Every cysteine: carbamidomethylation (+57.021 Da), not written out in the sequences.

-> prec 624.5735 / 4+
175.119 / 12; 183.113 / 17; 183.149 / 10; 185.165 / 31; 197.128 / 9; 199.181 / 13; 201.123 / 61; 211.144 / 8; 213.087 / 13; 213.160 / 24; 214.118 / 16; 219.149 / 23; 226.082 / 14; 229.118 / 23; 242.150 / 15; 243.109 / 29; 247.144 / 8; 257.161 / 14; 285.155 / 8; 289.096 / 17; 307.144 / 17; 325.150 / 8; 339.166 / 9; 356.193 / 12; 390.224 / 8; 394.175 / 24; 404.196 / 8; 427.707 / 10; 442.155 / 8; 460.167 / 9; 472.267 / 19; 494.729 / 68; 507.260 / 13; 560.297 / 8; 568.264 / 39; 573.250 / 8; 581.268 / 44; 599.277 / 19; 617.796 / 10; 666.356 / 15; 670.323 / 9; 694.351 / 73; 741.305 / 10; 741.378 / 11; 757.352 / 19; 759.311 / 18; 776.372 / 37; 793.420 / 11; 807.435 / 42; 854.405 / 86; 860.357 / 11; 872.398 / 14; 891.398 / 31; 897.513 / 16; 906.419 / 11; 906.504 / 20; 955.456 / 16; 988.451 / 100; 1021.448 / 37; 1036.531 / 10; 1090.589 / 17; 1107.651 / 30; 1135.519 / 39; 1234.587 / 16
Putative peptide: IDTHNIIVNQLVFPDSERPCK (confidence 99%)
Mods: only the fixed ones
Mass error: +0.4 ppm
Matched intensity: 59%
Organism: Dicentrarchus labrax
Order not fixed by the main ion series: I1-D2, T3-N5, N9-L11, S16-E17, C20-K21
Ion assignments: 185.165 -> int. IV-CO; 201.123 -> a2; 213.087 -> int. PD; 213.160 -> int. IV; 214.118 -> int. VN; 219.149 -> int. VF-CO; 229.118 -> b2; 242.150 -> int. QL; 243.109 -> int. NQ; 247.144 -> int. VF; 307.144 -> y2; 339.166 -> b6-NH3++; 356.193 -> int. NQL; 404.196 -> y3; 494.729 -> y8++; 560.297 -> y4; 568.264 -> y9++; 581.268 -> b5; 617.796 -> y10++; 666.356 -> a6; 694.351 -> b6; 776.372 -> y6; 807.435 -> b7; 891.398 -> y7; 906.504 -> b8; 988.451 -> y8; 1135.519 -> y9; 1234.587 -> y10
Likely co-fragmented peptide: EVASEGDALVAGGVCQTPSYLSCK (4+, m/z 625.30): 394.175 -> y3; 507.260 -> y4; 573.250 -> b6; 670.323 -> y5; 757.352 -> y6; 759.311 -> b8; 854.405 -> y7; 872.398 -> b9; 955.456 -> y8

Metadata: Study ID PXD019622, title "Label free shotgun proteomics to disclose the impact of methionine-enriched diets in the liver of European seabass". This sample is of Dicentrarchus labrax origin. Conditions of this sample: material: liver; time: 85 days of feeding. The sample was digested using trypsin. Mass spectrometer used: Q Exactive.